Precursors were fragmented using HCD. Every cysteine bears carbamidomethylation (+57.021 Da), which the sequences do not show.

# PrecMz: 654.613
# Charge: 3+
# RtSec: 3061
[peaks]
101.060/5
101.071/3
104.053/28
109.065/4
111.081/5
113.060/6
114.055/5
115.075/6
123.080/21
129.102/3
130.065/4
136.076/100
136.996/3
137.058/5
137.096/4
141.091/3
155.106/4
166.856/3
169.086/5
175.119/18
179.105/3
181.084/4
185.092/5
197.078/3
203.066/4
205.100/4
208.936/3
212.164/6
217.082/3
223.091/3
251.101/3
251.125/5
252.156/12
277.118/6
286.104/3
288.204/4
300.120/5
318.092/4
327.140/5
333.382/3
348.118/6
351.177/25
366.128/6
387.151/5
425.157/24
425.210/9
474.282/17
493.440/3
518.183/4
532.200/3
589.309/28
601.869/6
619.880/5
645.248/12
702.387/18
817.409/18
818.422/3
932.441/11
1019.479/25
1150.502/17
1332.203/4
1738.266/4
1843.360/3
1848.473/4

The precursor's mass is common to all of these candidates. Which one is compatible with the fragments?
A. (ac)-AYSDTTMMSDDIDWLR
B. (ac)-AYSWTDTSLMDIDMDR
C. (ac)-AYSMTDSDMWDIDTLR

Choose A, (ac)-AYSDTTMMSDDIDWLR. Matched b and y ions by option: 10 for A, 3 for B and 4 for C.

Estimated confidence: 0.99
Peak identities: 104.053 = imm. M | 114.055 = b1 | 136.076 = imm. Y | 175.119 = y1 | 203.066 = SD internal | 217.082 = DT internal | 251.101 = YS internal | 277.118 = b2 | 288.204 = y2 | 318.092 = SDD internal | 348.118 = YSD-H2O internal | 366.128 = YSD internal | 474.282 = y3 | 589.309 = y4 | 702.387 = y5 | 817.409 = y6 | 932.441 = y7 | 1019.479 = y8